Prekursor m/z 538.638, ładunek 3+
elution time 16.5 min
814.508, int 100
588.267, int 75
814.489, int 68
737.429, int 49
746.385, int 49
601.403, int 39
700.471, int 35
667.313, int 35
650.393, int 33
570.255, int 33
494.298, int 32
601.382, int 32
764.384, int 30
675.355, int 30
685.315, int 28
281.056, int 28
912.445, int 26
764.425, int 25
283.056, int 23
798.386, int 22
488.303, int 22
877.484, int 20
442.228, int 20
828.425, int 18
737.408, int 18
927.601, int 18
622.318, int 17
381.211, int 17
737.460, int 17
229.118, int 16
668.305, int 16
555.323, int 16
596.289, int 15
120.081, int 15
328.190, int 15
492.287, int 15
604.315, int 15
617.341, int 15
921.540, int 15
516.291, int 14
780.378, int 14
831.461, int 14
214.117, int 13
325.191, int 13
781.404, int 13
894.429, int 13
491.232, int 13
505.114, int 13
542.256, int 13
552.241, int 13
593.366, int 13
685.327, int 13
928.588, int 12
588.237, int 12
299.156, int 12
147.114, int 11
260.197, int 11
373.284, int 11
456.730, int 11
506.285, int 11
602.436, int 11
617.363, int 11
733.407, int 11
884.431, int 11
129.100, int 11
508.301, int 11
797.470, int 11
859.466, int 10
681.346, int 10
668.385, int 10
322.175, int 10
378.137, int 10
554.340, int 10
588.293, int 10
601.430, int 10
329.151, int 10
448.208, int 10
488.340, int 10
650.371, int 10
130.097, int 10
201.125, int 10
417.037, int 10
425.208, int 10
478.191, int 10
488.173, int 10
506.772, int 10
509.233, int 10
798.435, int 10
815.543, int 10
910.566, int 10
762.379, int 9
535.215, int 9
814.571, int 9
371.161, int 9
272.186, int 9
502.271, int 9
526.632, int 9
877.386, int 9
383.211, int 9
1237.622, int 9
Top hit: EELHLAALSGVLYAK
Assignment confidence: 99%
PTMs: none
Formula: C74H120N18O22
Cleavages seen: 10 of 14
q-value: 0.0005
Interpreted peaks:
- 737.429: y7
- 746.385: b7-H2O
- 650.393: y6
- 494.298: y4
- 764.384: b7
- 675.355: b6-H2O
- 877.484: b8
- 622.318: b5
- 381.211: y3
- 604.315: b5-H2O
- 617.341: b12++
- 921.540: y9
- 491.232: b4-H2O
- 593.366: y5
- 147.114: y1
- 859.466: b8-H2O
- 201.125: y2-NH3
- 509.233: b4
- 502.271: b10-H2O++

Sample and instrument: Species: Strongyloides stercoralis. Sample details: material: infective third-stage larvae (iL3); time: 3 days agar plate culture; extract: RapiGest SF in TEAB lysate, tryptic digest. The proteins were cleaved with trypsin. Spectra from TripleTOF 5600.